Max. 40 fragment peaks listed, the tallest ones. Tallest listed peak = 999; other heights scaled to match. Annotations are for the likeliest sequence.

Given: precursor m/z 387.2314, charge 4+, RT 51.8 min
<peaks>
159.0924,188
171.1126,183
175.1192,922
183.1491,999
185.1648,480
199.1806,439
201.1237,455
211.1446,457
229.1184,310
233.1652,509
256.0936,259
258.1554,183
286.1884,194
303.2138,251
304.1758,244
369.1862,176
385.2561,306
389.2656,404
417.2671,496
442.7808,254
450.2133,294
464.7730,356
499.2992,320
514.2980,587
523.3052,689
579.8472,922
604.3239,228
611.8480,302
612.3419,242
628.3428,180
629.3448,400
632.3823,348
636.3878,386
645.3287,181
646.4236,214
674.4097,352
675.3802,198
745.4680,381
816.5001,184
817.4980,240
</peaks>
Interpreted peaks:
y(1) +R	175.12
y(3) +QM[+15.9949]	450.21
y(10)²⁺	611.85
b(2) +PI	211.14
b(8)²⁺	442.78
y(2)-CH4SO	258.16
y(4)-CH4SO	499.30
y(10)-CH4SO²⁺	579.85
a(2)	183.15
Possible identities:
  PILIGRPHVIQM[+15.9949]R - low
  PIILALANPEPEIR - very low
More than one peptide fits the precursor and some of the fragments.

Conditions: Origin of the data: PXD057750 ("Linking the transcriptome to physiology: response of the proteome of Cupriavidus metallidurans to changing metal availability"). Taxon: Cupriavidus metallidurans CH34. Sample conditions: medium: Tris-buffered mineral salt medium with sodium gluconate. Digestion enzyme: trypsin. Instrument and fragmentation method: Orbitrap Exploris 480, HCD.